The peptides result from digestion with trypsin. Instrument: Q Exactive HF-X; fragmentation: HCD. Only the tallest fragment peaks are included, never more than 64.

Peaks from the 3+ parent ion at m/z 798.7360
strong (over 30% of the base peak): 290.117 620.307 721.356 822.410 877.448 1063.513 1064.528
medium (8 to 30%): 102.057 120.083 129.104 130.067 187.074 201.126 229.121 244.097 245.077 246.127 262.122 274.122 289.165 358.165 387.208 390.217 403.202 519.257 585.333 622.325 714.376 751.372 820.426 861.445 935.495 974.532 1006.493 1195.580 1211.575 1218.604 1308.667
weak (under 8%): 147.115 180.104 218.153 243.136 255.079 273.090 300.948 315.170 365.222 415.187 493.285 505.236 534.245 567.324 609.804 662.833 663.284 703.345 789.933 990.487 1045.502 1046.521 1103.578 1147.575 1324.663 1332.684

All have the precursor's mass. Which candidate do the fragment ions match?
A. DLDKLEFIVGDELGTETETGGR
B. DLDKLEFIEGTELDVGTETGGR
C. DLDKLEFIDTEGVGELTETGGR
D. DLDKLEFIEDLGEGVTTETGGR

Answer: D (DLDKLEFIEDLGEGVTTETGGR).

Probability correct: 99%
Annotation: 289.17 -> y3; 390.22 -> y4; 519.26 -> y5; 620.31 -> y6; 721.36 -> y7; 820.43 -> y8; 877.45 -> y9; 1006.49 -> y10; 1063.51 -> y11; 229.12 -> b2; 585.33 -> b5; 714.38 -> b6; 861.45 -> b7; 974.53 -> b8; 1103.58 -> b9; 1218.60 -> b10; 609.80 -> b10^2+; 703.35 -> y7-H2O; 1045.50 -> y11-H2O; 567.32 -> b5-H2O; 201.13 -> a2; 187.07 -> internal GE; 243.14 -> internal LE; 244.10 -> internal GEG; 245.08 -> internal ED; 358.17 -> internal IED; 415.19 -> internal EDLG; 505.24 -> internal FIED; 102.06 -> imm(E); 120.08 -> imm(F)
Likely also present: SWLM[Oxidation]ELAEEQFAK/2 at m/z 799.39, with 147.12 -> y1; 218.15 -> y2; 274.12 -> b2; 365.22 -> y3; 387.21 -> b3; 493.29 -> y4; 534.25 -> b4; 622.33 -> y5; 751.37 -> y6; 822.41 -> y7; 935.50 -> y8; 1211.58 -> y10; 1324.66 -> y11